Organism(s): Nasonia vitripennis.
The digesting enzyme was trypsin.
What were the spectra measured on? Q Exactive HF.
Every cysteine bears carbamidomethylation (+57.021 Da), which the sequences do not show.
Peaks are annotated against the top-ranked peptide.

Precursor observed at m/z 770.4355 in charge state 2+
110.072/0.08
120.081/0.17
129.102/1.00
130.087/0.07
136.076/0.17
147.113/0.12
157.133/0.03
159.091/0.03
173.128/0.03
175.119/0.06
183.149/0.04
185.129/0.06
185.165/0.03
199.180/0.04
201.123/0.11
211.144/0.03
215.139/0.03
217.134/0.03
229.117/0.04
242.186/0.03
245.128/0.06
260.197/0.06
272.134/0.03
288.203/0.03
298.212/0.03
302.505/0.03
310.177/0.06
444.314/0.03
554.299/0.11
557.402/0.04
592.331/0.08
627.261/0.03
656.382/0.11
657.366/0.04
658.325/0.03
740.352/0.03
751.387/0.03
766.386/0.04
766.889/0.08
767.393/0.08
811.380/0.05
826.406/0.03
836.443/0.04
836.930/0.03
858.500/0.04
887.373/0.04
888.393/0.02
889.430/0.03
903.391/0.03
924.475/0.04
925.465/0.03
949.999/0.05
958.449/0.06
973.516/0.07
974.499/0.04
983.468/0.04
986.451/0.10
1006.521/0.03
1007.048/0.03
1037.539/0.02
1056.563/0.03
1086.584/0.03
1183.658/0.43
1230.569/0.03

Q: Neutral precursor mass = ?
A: The expression (m/z − 1.00728) × 2 evaluates to 1538.856 Da.

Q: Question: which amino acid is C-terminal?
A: K, that is, lysine.

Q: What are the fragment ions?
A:
y1 +K	147.11
y2 +L	260.20
y4 +AL	444.31
y5 +I	557.40
y8 +EGD	858.50
y9 +D	973.52
y11 +PL	1183.66
y11^2+	592.33
y12^2+ +K	656.38
b2 +DI	229.12
b9	983.47
y1-18	129.10
y1-17	130.09
y2-18	242.19
a2	201.12
IAL internal	298.21
PLDEGD internal	627.26

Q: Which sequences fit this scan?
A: DIKPLDEGDIALLK (0.99)

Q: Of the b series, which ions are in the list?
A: b2 and b9.

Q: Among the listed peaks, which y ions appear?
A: y1, y2, y4, y5, y8, y9, y11 and y12.

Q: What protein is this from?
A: 26S proteasome regulatory subunit 7 (100113655, A0A7M7G840), residues 22 to 35.

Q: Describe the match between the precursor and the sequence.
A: The m/z should be 770.4351 in theory, so the error is +0.6 ppm.